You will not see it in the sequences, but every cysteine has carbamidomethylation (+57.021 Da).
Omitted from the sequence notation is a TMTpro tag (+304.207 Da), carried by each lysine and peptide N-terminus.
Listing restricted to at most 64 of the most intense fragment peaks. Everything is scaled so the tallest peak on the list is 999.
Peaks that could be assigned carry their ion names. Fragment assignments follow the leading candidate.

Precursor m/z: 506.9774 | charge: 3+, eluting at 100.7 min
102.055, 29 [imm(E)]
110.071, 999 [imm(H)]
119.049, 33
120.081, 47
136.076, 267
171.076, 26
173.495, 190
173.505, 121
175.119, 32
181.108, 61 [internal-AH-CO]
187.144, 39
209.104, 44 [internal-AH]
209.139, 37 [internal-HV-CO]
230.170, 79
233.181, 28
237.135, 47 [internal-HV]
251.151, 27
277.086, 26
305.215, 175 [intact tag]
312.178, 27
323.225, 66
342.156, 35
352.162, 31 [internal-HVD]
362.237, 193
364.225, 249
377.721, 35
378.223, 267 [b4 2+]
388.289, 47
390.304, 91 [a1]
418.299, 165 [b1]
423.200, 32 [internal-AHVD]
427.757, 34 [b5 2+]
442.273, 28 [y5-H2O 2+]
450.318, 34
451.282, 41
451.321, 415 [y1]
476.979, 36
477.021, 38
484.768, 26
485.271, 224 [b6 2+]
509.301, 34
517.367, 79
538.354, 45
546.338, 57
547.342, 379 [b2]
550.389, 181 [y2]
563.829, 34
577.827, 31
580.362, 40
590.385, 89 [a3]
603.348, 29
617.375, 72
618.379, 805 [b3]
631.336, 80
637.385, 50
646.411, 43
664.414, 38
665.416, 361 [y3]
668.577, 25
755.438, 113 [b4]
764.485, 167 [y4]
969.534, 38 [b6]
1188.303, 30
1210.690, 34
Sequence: IEAHVDVK
Confidence in the match: secure
Elemental formula: C56[13C]14H117N13[15N]4O19
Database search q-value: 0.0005
Termini: one end was not made by the enzyme

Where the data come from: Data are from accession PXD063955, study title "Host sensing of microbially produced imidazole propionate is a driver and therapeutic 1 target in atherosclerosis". This sample is of Mus musculus origin. Peptides were generated by digestion with trypsin. Instrument and fragmentation method: Orbitrap Fusion, HCD.